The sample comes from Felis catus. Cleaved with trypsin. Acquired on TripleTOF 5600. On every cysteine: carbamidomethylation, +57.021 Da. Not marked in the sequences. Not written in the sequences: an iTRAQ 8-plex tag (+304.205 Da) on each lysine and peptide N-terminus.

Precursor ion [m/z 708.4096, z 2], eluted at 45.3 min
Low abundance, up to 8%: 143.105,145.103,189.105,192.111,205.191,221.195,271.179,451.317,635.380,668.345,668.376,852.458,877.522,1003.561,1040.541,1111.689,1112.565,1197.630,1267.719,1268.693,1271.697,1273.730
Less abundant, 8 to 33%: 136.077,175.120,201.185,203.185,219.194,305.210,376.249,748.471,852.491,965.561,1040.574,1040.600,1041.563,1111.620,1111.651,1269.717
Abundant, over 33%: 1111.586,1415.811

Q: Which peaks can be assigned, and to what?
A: 1415.811 prec, 376.249 b1, 175.120 y1, 1040.574 y8, 136.077 Imm-Y, 748.471 y6, 305.210 intact tag, 852.491 b5, 965.561 b6, 877.522 y7, 668.345 b3, 635.380 y5, 271.179 y2-NH3

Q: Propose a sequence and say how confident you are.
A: AYELALYLR
Estimated probability: 99%

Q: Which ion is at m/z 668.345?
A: The m/z 668.345 peak is b3, meaning the first 3 residues (AYE), charge 1+.

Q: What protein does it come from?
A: Profilin (PFN2, A0ABI7Y551), residues 128 to 136.

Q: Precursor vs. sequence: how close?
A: The theoretical value, m/z 708.4136, yields a relative error of -5.7 ppm.